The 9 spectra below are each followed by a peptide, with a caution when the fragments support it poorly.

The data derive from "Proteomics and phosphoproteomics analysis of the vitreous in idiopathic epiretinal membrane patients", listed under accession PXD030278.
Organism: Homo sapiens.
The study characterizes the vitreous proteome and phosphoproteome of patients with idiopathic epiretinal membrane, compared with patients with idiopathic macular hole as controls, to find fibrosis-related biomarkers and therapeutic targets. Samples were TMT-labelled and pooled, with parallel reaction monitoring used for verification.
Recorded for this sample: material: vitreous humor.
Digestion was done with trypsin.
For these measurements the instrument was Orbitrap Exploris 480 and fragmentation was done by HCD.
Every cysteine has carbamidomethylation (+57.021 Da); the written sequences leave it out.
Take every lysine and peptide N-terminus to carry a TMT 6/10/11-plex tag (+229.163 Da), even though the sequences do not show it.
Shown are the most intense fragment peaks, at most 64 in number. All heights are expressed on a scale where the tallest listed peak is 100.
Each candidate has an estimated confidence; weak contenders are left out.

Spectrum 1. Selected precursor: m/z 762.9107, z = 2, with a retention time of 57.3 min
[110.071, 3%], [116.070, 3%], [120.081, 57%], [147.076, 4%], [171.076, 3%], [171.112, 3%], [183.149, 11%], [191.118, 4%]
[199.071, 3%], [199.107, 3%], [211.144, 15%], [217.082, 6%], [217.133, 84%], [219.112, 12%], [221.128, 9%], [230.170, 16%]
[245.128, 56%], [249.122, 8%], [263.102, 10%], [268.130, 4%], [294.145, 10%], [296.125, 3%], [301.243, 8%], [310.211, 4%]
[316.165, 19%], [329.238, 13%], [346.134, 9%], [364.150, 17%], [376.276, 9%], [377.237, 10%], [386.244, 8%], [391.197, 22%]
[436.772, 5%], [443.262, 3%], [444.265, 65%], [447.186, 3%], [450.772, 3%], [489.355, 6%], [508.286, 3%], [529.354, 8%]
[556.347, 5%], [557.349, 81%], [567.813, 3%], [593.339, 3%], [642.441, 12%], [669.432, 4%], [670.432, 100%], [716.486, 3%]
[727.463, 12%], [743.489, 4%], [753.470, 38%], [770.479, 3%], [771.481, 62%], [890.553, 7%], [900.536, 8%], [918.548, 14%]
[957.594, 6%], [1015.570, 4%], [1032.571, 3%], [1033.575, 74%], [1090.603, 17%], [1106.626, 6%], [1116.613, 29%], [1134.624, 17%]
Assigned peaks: 120.081: imm F, 147.076: y2, 171.112: internal TP-CO, 191.118: internal FA-CO, 199.071: internal DT-H2O, 199.107: internal TP, 217.082: internal DT, 217.133: internal PF-CO, 219.112: internal FA, 221.128: internal TF-CO, 230.170: cleaved tag, 245.128: internal PF, 249.122: internal TF, 263.102: internal FD, 294.145: y3, 301.243: a1, 316.165: internal PFA, 329.238: b1, 364.150: internal TFD, 391.197: y4, 444.265: b2, 529.354: a3, 557.349: b3, 642.441: a4, 670.432: b4, 743.489: a5, 753.470: b5-H2O, 771.481: b5, 890.553: a6, 900.536: b6-H2O, 918.548: b6, 1015.570: b7-H2O, 1033.575: b7, 1106.626: a8, 1116.613: b8-H2O, 1134.624: b8
Peptide candidates: {"VDLITFDTPFAG": "almost certain"}
Mass error: -0.4 ppm
Explained intensity: 84%
Peptide ends: one end was not made by the enzyme

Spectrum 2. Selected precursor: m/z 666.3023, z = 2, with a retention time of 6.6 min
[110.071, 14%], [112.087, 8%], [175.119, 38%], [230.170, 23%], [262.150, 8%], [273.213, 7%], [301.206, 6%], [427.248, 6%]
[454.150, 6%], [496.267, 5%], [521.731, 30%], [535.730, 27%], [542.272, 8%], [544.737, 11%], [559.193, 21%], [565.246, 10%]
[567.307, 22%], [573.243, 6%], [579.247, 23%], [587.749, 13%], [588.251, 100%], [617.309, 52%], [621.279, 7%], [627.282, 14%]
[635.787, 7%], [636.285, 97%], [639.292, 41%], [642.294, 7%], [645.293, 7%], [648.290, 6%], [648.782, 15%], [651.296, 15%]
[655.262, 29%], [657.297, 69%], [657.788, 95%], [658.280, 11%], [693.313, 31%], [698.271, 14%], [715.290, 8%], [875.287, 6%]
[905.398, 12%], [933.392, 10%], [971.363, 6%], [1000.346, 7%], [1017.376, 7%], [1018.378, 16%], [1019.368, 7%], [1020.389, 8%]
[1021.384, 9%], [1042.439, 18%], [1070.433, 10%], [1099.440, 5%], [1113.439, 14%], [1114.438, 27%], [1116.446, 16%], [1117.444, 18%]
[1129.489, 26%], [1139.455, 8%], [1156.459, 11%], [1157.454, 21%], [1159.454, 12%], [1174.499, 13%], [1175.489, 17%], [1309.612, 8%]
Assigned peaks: 110.071: imm H, 112.087: imm R-NH3, 175.119: y1, 230.170: cleaved tag, 262.150: y2, 273.213: a1, 301.206: b1, 535.730: b7++, 579.247: b8++, 621.279: b4-H2O, 639.292: b4, 657.297: p-H2O++, 657.788: p-NH3++, 693.313: y5, 905.398: a6, 933.392: b6
Peptide candidates: {"ASNDMYHSR with a sodium ion in place of a proton (+21.982 Da); the site is not settled": "highly likely"}

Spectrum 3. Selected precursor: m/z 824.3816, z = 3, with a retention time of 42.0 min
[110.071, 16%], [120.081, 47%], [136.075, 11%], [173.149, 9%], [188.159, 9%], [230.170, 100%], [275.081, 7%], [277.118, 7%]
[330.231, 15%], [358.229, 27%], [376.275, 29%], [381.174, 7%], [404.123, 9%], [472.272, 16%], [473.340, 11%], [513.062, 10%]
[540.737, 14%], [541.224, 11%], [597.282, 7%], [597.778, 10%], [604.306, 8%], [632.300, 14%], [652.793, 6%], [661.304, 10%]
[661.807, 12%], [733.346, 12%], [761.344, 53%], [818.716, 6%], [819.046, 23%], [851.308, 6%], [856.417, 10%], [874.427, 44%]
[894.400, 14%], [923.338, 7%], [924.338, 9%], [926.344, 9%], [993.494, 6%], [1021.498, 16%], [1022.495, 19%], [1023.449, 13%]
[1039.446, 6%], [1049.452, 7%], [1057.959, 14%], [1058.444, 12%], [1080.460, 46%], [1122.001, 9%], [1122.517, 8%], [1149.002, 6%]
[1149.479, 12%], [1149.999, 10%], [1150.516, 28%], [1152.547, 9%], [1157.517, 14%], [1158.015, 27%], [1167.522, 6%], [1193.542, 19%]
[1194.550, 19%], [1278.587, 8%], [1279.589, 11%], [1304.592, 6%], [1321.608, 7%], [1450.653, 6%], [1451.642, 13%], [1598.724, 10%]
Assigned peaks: no assignments
Peptide candidates: no peptide assigned

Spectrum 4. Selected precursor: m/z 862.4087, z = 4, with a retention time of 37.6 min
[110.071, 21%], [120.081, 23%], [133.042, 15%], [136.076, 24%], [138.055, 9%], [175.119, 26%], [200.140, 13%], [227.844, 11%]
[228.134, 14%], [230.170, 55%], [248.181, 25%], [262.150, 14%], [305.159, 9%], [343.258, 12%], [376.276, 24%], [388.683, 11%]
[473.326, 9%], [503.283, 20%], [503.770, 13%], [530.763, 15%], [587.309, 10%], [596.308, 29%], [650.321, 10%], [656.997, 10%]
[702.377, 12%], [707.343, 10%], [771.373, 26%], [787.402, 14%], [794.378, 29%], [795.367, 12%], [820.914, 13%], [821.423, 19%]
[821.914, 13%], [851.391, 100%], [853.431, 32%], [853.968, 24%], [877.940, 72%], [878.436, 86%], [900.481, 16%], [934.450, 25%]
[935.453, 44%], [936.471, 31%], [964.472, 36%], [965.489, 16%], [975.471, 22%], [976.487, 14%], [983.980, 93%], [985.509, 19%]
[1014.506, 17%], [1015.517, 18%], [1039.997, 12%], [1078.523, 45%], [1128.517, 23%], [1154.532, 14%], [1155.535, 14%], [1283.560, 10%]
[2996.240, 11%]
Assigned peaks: 120.081: imm F, 133.042: imm C(cam), 136.076: imm Y, 175.119: y1, 200.140: internal LN-CO, 228.134: internal LN, 230.170: cleaved tag, 305.159: y2-NH3, 343.258: b1, 503.283: b2, 650.321: b3, 707.343: b4, 771.373: y7, 787.402: b6-CH4SO, 794.378: b5, 820.914: y12++, 821.423: y12++ iso1, 851.391: b6, 877.940: y13++, 878.436: y13++ iso1, 900.481: b7-CH4SO, 934.450: y8, 935.453: y14++, 964.472: b7, 975.471: y15-NH3++, 983.980: y15++, 1039.997: y16-NH3++, 1078.523: b8, 1128.517: y17++, 1154.532: y10, 1155.535: y10 iso1, 1283.560: y11
Peptide candidates: {"LCM[Oxidation]GSGLNLCEPN[Deamidated]NKEGYYGYTGAFR": "more likely than not", "LCM[Oxidation]GSGLNLCEPNN[Deamidated]KEGYYGYTGAFR": "less likely"}

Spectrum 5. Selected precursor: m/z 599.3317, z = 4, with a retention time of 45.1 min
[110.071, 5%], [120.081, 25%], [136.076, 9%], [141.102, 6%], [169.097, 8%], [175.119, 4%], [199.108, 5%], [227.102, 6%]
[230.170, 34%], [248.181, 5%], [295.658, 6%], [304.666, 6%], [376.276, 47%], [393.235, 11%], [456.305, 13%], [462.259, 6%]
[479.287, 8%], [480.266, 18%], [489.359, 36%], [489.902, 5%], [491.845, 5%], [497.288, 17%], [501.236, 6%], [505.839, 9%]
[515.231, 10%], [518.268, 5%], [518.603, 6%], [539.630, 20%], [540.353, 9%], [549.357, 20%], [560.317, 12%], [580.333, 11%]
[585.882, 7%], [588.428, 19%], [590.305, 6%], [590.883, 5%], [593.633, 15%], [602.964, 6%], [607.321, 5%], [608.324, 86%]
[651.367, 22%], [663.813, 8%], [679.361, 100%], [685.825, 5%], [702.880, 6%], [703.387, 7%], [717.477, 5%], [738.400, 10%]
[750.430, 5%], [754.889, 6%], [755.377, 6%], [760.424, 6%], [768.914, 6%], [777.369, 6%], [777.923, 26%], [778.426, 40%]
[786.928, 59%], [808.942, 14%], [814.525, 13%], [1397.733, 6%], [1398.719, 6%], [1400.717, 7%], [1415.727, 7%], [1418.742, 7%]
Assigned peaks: 136.076: imm Y, 141.102: internal PA-CO, 169.097: internal PA, 199.108: internal PE-CO, 227.102: internal PE, 230.170: cleaved tag, 376.276: y1, 393.235: b1, 462.259: b2-H2O, 480.266: b2, 489.359: y2, 580.333: a3, 588.428: y3, 608.324: b3, 651.367: a4, 679.361: b4, 717.477: y4, 750.430: a5, 760.424: y12++, 778.426: b5, 808.942: y13++, 814.525: y5
Peptide candidates: {"YSQAVPAVTEGPIPEVLK + a potassium ion in place of a proton (+37.956 Da) (site open)": "highly likely"}

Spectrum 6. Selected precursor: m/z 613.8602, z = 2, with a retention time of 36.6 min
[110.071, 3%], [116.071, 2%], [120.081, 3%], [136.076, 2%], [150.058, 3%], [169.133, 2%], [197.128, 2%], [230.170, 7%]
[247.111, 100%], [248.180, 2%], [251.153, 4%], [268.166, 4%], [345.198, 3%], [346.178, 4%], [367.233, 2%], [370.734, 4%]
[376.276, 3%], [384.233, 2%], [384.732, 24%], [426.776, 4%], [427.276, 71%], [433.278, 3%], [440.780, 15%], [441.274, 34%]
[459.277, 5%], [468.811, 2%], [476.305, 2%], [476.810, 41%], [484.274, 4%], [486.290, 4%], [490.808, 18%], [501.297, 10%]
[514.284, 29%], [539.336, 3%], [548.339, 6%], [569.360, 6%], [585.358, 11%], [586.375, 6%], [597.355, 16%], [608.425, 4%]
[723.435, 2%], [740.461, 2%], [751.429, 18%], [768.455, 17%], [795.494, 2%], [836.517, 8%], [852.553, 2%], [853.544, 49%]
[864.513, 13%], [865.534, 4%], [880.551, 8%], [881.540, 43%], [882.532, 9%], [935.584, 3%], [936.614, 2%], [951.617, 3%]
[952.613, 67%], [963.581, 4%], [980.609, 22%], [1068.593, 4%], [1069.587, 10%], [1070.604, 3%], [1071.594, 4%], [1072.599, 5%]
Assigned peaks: 150.058: y1, 169.133: internal VP-CO, 197.128: internal VP, 230.170: cleaved tag, 247.111: y2, 268.166: internal IPG, 345.198: b1, 346.178: y3, 367.233: internal PGIV, 384.732: b5++, 441.274: b6++, 484.274: b2-NH3, 490.808: b7++, 501.297: b2, 539.336: b8++, 597.355: b3-NH3, 740.461: a5, 751.429: b5-NH3, 768.455: b5, 853.544: a6, 864.513: b6-NH3, 881.540: b6, 952.613: a7, 963.581: b7-NH3, 980.609: b7
Peptide candidates: {"DRIPGIVPM": "almost certain"}
Mass error: +0.2 ppm
Explained intensity: 61%
Peptide ends: one end was not made by the enzyme

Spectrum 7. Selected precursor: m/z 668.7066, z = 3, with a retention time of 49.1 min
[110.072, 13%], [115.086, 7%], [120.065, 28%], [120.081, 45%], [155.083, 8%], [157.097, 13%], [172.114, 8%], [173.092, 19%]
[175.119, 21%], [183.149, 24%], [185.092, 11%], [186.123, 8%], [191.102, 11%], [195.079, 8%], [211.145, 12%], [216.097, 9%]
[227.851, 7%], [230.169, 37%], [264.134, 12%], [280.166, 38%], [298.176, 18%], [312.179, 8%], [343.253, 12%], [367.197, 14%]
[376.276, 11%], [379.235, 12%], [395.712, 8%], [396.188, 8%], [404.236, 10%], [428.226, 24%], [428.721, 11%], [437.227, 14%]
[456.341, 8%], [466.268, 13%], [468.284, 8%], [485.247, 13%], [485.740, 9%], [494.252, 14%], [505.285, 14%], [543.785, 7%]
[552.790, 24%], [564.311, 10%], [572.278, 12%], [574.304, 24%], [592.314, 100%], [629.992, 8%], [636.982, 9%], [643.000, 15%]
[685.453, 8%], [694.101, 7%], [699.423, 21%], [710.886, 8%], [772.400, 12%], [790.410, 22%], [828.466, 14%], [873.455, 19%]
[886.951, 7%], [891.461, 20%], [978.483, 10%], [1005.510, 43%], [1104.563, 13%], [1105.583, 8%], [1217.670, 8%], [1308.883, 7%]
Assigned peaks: 120.065: y1, 173.092: y2-H2O, 191.102: y2, 230.169: cleaved tag, 280.166: internal LSP-H2O, 298.176: internal LSP, 404.236: b2, 468.284: internal PLSVA, 505.285: b3, 574.304: b4-H2O, 592.314: b4, 772.400: b6-H2O, 790.410: b6, 873.455: b7-H2O, 891.461: b7, 1005.510: b8, 1104.563: b9, 1217.670: b10
Peptide candidates: {"SSTSPTTNVLLSPLSVAT": "almost certain"}
Mass error: -0.5 ppm
Explained intensity: 44%
Peptide ends: one end was not made by the enzyme

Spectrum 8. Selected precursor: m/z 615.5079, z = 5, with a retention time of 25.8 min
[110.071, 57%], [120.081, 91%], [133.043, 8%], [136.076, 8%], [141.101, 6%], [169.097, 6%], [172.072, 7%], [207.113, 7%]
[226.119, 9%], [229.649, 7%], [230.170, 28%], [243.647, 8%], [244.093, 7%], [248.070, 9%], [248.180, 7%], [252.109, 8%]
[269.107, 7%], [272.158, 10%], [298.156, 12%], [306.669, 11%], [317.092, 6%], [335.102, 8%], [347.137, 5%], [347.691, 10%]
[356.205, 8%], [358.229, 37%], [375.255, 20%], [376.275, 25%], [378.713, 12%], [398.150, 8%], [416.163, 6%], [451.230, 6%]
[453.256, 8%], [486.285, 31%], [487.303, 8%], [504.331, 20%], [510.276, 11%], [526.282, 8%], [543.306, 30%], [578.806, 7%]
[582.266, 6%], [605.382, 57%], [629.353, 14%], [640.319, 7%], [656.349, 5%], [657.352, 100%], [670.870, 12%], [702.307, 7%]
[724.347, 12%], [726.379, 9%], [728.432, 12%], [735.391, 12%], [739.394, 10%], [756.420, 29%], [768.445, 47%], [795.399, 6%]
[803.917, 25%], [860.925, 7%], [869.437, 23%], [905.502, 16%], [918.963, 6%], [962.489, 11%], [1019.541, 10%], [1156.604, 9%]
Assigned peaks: 110.071: imm H, 120.081: imm F, 133.043: imm C(cam), 136.076: imm Y, 172.072: internal GN, 230.170: cleaved tag, 248.070: internal SC, 252.109: internal HN, 269.107: internal MH, 317.092: internal SCS-H2O, 335.102: internal SCS, 347.137: internal CSV, 358.229: b1, 376.275: y1, 398.150: internal MHE, 451.230: internal HEAL, 453.256: y5++, 486.285: b2, 487.303: y2-NH3, 504.331: y2, 510.276: y6++, 526.282: b3-NH3, 543.306: b3, 578.806: y7++, 605.382: y3, 629.353: a4, 640.319: b4-NH3, 657.352: b4, 670.870: y9++, 724.347: y16+++, 726.379: y10-H2O++, 735.391: y10++, 739.394: b5-NH3, 756.420: b5, 768.445: y4, 795.399: y11-NH3++, 803.917: y11++, 860.925: y12-NH3++, 869.437: y12++, 905.502: y5, 918.963: y13++, 962.489: y14++, 1019.541: y6, 1156.604: y7
Peptide candidates: {"QQGNVFSCSVMHEALHNHYTQK": "almost certain"}
Mass error: -1.1 ppm
Explained intensity: 83%
Peptide ends: one end was not made by the enzyme

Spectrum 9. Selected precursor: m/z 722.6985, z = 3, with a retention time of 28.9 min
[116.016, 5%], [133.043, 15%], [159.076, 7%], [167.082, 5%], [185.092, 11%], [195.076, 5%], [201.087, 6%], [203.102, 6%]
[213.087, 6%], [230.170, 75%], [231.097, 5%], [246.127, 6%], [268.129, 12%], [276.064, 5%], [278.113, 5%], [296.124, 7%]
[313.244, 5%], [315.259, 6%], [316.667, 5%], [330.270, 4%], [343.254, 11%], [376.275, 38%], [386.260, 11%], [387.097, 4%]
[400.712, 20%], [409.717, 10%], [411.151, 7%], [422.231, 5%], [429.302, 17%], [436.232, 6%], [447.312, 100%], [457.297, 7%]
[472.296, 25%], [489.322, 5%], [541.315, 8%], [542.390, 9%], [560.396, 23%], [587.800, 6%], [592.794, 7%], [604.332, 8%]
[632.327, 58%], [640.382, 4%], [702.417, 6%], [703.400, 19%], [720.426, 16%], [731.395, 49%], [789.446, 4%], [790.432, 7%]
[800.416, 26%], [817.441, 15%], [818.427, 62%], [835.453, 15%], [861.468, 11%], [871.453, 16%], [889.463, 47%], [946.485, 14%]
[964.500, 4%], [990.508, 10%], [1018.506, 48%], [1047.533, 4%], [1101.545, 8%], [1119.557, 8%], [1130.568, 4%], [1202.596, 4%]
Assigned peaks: no assignments
Peptide candidates: unknown